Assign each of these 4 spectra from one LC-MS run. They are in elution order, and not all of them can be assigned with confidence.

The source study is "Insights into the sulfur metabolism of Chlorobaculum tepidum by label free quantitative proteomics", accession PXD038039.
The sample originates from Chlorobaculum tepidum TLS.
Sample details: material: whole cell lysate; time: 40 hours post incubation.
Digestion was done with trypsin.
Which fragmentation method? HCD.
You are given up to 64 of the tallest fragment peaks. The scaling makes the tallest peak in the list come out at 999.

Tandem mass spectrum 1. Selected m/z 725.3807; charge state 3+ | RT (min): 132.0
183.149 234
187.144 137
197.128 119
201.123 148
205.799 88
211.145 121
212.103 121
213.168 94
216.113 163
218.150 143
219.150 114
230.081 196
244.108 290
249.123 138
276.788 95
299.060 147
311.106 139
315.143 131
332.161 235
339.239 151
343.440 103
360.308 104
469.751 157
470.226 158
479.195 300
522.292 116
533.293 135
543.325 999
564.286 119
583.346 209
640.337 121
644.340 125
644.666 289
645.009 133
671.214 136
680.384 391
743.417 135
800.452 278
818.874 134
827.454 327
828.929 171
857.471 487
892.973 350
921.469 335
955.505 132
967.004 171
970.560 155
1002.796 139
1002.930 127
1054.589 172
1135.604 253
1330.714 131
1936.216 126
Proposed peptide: AGIPLKDM(+15.99)EFVQFHPTGLR at M+2, 90%
Formula: C99H154N26O27S; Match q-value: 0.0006; Order not shown by the fragments: A1-M8, E9-F10, P15-R19
Ions assigned:
339.239	PLK internal
469.751	y8-NH3^2+
543.325	y5
680.384	y6
827.454	y7
955.505	y8
1054.589	y9
1330.714	y11

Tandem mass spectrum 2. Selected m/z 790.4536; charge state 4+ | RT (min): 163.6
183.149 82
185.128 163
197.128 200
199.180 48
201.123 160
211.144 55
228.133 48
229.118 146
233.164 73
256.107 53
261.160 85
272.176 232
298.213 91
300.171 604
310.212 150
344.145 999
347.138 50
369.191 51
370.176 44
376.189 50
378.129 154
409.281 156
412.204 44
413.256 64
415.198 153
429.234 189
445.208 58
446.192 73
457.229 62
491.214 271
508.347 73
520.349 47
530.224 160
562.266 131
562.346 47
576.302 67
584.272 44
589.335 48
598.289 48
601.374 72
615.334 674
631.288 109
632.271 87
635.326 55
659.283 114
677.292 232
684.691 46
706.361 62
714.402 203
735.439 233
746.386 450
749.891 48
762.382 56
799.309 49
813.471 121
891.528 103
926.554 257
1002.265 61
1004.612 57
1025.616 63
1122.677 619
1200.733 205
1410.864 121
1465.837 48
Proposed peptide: AIIAGAGGAAHLPGVTAAM(+15.99)TPLPVIGVPIYSKK at M+1, 50%; or AIIAGAGGAAHLP(+15.99)GVTAAMTPLPVIGVPIYSKK at M+1, 5%; or none of these, 45%
Ions assigned for the first candidate:
185.128	b2
298.213	b3
735.439	y6
891.528	y8
1004.612	y9
1200.733	y11
1410.864	y13

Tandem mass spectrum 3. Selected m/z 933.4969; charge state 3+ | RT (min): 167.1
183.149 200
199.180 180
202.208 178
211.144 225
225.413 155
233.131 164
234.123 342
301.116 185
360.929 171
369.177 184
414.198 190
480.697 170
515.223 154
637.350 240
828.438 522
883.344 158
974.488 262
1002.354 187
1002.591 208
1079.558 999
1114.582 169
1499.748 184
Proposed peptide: LLNGEIPIYEPGLDTIVSENLREGR at M+1, 60%; or none of these, 40%
Ions assigned:
183.149	IP-CO internal
199.180	a2
211.144	IP internal
301.116	NGE internal
414.198	LNGE internal
637.350	y11^2+
828.438	y15^2+
974.488	y17^2+
1079.558	y19^2+

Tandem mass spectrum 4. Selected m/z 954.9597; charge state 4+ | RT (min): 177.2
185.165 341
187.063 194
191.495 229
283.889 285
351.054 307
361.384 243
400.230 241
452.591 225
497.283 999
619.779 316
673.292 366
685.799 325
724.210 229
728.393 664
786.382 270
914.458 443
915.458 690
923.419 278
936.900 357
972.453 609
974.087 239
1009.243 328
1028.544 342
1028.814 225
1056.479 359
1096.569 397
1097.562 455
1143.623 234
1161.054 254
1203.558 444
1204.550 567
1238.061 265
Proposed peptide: TREGNDLWHEMMESGVIDKTALVFGQMNEPPGAR at M+1, 90%
Formula: C163H255N47O53S3; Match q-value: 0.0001; Order not shown by the fragments: T1-D6, H9-E10, M11-V16, I17-V23, G25-E29, P31-R34
Ions assigned:
400.230	y4
497.283	y5
619.779	b10^2+
673.292	b6
786.382	b7
936.900	b16^2+
972.453	b8
1056.479	y10
1203.558	y11